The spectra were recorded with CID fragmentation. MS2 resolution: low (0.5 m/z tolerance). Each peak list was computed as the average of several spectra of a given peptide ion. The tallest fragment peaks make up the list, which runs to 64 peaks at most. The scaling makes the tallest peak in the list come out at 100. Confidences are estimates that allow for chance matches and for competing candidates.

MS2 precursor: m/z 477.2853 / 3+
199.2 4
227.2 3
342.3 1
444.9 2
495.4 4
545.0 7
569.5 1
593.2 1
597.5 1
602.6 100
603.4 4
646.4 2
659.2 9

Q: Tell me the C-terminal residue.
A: K = lysine.

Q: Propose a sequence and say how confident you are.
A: {"LLDVTELPVRFK": 0.99}

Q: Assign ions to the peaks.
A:
a(2) 199.2
b(2) 227.2
y(8)++ 495.4
y(9)++ 545.0
y(10)++ 602.6
y(11)++ 659.2

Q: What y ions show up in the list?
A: y8, y9, y10 and y11.